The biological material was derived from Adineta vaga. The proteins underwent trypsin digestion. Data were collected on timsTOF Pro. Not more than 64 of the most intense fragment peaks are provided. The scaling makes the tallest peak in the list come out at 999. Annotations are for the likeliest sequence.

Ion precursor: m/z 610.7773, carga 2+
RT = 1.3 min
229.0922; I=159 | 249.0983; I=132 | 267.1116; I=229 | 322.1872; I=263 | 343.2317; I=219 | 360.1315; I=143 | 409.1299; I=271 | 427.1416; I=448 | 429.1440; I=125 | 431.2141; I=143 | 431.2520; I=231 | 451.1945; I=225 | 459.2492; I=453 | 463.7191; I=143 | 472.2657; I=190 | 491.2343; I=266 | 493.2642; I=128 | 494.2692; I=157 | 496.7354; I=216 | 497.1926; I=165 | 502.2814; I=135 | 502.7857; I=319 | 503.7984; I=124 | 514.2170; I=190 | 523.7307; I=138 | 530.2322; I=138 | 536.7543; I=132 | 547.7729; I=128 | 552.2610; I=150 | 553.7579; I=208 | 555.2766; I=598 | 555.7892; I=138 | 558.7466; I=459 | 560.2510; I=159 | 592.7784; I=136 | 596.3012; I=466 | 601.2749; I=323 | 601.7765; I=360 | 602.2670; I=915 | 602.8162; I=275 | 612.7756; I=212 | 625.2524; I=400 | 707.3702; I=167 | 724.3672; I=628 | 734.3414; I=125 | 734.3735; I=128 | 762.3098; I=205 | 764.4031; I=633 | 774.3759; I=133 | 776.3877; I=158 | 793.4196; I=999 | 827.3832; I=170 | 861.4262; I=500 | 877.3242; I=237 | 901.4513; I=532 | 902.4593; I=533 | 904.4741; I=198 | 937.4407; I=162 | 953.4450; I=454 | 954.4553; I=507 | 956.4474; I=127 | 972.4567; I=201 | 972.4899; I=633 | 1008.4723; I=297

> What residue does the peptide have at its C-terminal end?
R (arginine).

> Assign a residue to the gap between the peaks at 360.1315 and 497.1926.
A residue mass of 137.0589, that of histidine (H), matches the observed gap of 137.0611.

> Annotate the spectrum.
| m/z | ion |
|---|---|
| 322.19 | y(2)+ |
| 459.25 | y(3)+ |
| 596.30 | y(4)+ |
| 724.37 | y(5)+ |
| 861.43 | y(6)+ |
| 431.21 | y(6)++ |
| 496.74 | y(7)++ |
| 553.76 | y(8)++ |
| 229.09 | b(2)+ |
| 360.13 | b(3)+ |
| 497.19 | b(4)+ |
| 249.10 | b(4)++ |
| 625.25 | b(5)+ |
| 762.31 | b(6)+ |
| 523.73 | b(8)++ |
| 601.78 | prec-H2O++ |
| 602.27 | prec-NH3++ |

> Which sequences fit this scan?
{"NNMHQHHFR": "99%"}
Probable co-eluting peptide: EHC[Carbamidomethyl]PSEHPVK, charge 2, m/z 610.28; its peaks: y(3)+ 343.23, b(3)+ 427.14, y(7)+ 793.42, b(7)+ 877.32, y(8)+ 953.45